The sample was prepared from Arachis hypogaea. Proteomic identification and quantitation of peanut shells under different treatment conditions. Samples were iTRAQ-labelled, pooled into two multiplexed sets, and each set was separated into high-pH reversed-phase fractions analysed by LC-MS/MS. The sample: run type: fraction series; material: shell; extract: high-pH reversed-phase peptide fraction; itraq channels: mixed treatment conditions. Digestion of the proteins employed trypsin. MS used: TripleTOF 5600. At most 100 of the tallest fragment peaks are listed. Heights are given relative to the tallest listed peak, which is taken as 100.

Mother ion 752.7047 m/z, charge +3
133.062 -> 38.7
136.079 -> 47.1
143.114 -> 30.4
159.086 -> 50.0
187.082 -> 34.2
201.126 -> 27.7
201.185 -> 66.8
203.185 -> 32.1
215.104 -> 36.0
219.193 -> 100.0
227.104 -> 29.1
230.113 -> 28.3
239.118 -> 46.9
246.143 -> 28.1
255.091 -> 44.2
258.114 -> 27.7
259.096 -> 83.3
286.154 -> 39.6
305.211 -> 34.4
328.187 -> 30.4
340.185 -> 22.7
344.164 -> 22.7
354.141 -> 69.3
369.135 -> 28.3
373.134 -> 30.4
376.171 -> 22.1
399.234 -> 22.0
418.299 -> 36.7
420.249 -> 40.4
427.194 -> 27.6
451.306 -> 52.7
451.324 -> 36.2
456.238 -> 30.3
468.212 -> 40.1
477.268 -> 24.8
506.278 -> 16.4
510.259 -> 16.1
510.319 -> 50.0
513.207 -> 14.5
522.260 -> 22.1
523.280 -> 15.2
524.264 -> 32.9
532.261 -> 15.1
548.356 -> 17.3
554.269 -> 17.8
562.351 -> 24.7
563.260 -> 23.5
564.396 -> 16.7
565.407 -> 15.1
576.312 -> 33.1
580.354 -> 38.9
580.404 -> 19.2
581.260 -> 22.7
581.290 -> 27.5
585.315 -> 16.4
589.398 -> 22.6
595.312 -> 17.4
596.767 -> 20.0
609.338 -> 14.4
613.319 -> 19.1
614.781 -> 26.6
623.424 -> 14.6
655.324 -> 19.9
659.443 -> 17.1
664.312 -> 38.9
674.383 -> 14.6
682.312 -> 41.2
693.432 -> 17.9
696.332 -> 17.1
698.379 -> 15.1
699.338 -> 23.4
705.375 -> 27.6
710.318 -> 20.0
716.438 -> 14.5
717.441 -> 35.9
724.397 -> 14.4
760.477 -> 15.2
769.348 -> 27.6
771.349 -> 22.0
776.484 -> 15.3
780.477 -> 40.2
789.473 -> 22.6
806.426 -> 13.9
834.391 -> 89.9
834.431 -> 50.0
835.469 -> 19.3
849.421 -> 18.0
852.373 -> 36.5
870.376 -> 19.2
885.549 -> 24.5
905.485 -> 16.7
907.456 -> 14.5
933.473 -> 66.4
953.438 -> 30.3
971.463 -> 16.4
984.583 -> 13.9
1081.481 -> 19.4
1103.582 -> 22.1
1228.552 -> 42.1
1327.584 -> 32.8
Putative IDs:
#1 THDLGGTSTTQEVVDAVLDALN - very likely, 90%
PTMs: none
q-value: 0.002
From protein: Isopropylmalate dehydrogenase-like domain-containing protein (Ahy_Scaffold1g107188, A0A444WUX6)
Position in protein: 346-367
Protein's organism: Arachis hypogaea
Measured neutral mass: 2255.092 Da
Residues the ladder does not order: T1-H2, L4-G6, T9-E12, V14-D15, A16-A20
Annotation:
- 133.062: y1
- 239.118: b2
- 246.143: y2
- 354.141: b3
- 376.171: b8-H2O^2+
- 563.260: b6-H2O
- 581.260: b6
- 614.781: b12^2+
- 664.312: b13^2+
- 682.312: b7
- 698.379: y7-NH3
- 769.348: b8
- 771.349: b15^2+
- 852.373: b9-H2O
- 953.438: b10-H2O
- 1081.481: b11-H2O
- 1228.552: b12